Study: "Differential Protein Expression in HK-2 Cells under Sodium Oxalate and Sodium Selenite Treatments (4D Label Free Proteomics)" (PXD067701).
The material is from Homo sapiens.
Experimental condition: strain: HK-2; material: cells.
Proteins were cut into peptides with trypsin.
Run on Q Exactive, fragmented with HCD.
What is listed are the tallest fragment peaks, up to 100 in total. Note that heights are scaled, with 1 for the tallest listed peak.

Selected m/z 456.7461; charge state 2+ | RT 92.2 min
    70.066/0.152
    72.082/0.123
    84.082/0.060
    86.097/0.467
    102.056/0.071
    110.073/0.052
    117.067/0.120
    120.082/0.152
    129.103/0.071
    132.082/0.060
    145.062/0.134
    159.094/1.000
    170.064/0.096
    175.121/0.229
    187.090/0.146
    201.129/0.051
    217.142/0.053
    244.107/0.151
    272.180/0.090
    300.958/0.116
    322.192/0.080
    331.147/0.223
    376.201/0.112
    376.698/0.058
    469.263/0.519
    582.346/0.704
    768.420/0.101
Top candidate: SGWLFFR 0.98
Matched intensity: 74%
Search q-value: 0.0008
Residues whose order the peaks leave open: S1-G2
Marked peaks: 175.12: y1 | 322.19: y2 | 469.26: y3 | 582.35: y4 | 768.42: y5 | 145.06: b2 | 331.15: b3 | 376.20: y5-NH3(2+) | 117.07: a2 | 86.10: L/I immonium | 120.08: F immonium | 159.09: W immonium